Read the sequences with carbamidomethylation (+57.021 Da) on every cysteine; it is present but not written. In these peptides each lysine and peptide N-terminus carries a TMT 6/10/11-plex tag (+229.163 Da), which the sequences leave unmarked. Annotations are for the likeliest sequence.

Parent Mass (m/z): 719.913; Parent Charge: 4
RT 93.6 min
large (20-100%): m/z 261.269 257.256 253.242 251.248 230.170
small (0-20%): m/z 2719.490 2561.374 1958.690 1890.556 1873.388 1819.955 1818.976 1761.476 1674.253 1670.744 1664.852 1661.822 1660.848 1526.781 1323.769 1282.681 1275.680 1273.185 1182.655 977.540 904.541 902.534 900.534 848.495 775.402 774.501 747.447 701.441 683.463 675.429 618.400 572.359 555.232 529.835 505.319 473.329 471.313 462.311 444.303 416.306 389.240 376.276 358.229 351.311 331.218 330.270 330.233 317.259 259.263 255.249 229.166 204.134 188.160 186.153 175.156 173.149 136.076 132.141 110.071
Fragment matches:
230.17 intact tag
376.28 y1
505.32 y2
747.45 y4
848.50 y5
358.23 b1
618.40 y3
977.54 y6
1818.98 y11
330.23 a1
529.84 b5(2+)
572.36 b3
471.31 b2
Match: QLTKEPEEEKETEIEK
Reliability: 90%
Competing matches: none
Molecular formula: C115[13C]16H218N24[15N]4O42 | Theoretical neutral mass: 2875.6202 Da | Precursor neutral mass: 2875.623 Da

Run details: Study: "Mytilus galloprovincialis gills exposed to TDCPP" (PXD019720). In terms of species, the sample is from Mytilus galloprovincialis. Experimental condition: run type: fraction series; material: gills; mixed conditions: control, solvent control (acetone) and TDCPP 10 µg/L at 7 and 28 days; extract: high pH reversed-phase peptide fraction; fraction: fraction 4. Protease used: trypsin. MS used: LTQ Orbitrap Elite.